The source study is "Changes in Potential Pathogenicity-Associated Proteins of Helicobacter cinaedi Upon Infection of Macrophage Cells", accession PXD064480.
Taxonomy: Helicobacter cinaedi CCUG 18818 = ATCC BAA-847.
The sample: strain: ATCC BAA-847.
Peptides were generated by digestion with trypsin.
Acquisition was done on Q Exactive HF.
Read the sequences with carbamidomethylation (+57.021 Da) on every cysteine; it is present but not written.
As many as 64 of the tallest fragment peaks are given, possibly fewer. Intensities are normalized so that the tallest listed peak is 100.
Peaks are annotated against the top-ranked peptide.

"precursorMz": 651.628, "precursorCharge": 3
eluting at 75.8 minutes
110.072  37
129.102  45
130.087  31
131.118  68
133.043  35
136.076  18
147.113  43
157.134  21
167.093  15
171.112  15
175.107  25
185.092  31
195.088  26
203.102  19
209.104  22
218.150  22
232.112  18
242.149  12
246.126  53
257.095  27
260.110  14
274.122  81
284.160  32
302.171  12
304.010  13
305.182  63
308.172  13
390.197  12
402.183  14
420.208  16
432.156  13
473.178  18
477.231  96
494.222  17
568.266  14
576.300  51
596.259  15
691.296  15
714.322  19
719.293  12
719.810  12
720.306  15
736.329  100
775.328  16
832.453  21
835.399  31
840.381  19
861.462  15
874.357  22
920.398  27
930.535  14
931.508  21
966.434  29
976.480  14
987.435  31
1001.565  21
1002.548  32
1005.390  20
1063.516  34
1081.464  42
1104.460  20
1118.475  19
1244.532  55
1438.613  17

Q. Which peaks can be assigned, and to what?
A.
imm H	110.072
y(1)-H2O	129.102
y(1)-NH3	130.087
imm C(cam)	133.043
imm Y	136.076
y(1)	147.113
internal GH-CO	167.093
internal GH	195.088
y(2)	218.150
internal LQ	242.149
a(2)	246.126
b(2)	274.122
y(3)	305.182
internal CLQ	402.183
y(4)	420.208
internal CVGD	432.156
internal GHYD	473.178
y(5)	477.231
b(8)++	494.222
y(6)	576.300
y(12)++	691.296
y(13)++	719.810
y(13)++ isotope	720.306
y(7)	736.329
y(14)-NH3++	775.328
y(8)	835.399
y(15)++	840.381
y(16)++	920.398
y(9)	966.434
b(8)	987.435
y(10)	1081.464
b(9)	1118.475
y(11)	1244.532
y(13)	1438.613

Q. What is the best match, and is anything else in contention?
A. ICLQGHYDMVCVGDSAK (confidence 0.99)

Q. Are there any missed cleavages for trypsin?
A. Zero.